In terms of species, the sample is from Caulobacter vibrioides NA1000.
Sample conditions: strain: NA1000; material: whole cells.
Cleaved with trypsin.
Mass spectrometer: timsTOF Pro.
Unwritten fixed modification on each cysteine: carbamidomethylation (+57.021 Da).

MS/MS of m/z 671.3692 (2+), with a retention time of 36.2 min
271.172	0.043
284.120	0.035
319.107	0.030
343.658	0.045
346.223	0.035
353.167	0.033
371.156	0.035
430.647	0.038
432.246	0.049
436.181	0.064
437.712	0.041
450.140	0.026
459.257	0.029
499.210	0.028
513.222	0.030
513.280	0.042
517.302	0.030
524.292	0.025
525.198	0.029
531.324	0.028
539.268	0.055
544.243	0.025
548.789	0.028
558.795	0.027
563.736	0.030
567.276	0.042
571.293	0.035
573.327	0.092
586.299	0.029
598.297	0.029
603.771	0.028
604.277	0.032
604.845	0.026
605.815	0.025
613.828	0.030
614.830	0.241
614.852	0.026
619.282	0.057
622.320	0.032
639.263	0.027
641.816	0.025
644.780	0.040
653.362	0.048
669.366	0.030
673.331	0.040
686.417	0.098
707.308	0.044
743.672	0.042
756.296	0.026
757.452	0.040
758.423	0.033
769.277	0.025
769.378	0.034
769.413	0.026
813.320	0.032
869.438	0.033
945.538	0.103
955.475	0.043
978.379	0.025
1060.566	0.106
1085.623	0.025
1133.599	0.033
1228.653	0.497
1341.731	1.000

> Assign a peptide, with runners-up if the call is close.
IPADSTALDLAVR 99%

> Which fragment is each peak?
{"y5": 573.327, "y6": 686.417, "y7": 757.452, "y9": 945.538, "y10": 1060.566, "y12": 1228.653, "y12^2": 614.830, "b8": 769.413, "y12-18^2": 605.815, "b6-18": 567.276, "parent": 1341.731, "internal PADS": 371.156}